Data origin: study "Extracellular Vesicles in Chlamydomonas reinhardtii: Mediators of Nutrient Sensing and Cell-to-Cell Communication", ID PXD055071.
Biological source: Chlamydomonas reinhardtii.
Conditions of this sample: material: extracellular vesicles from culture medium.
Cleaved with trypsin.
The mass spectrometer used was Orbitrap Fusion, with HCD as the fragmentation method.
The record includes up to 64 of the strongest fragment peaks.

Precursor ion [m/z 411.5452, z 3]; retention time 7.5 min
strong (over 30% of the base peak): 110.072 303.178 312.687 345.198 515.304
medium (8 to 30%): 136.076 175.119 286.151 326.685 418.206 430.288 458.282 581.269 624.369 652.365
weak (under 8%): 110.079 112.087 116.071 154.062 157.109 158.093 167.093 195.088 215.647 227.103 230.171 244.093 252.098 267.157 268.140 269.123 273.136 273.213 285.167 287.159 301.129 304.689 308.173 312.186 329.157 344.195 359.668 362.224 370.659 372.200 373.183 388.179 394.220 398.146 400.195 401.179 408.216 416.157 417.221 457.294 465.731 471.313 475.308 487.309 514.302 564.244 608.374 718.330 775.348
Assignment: [TMT6plex]-DIGHYN[Deamidated]QR
Posterior probability: 99%
Alternatives: none
Mods: a TMT 6/10/11-plex tag on the N-terminus and deamidation on N6; Elemental formula: C50[13C]4H82N15[15N]O17; Theoretical neutral mass: 1231.6148 Da; Precursor mass error: -0.9 ppm; Matched intensity: 85%; Protein: Uncharacterized protein (CHLRE_13g577352v5, A0A2K3D081); Protein positions: 1414-1421; Precursor neutral mass: 1231.614 Da
What each peak is:
* 110.072 = imm H
* 112.087 = imm R-NH3
* 136.076 = imm Y
* 157.109 = y1-H2O
* 158.093 = y1-NH3
* 167.093 = int(GH-CO)
* 175.119 = y1
* 195.088 = int(GH)
* 230.171 = cleaved tag
* 244.093 = int(N[Deamidated]Q)
* 273.136 = int(HY-CO)
* 285.167 = y2-H2O
* 286.151 = y2-NH3
* 301.129 = int(HY)
* 303.178 = y2
* 308.173 = int(IGH)
* 326.685 = b4 2+
* 345.198 = b1
* 359.668 = y5 2+
* 388.179 = y6 2+
* 400.195 = y3-H2O
* 401.179 = y3-NH3
* 408.216 = b5 2+
* 416.157 = int(HYN[Deamidated])
* 418.206 = y3
* 430.288 = a2
* 458.282 = b2
* 465.731 = b6 2+
* 487.309 = a3
* 515.304 = b3
* 564.244 = y4-NH3
* 581.269 = y4
* 624.369 = a4
* 652.365 = b4
* 718.330 = y5
* 775.348 = y6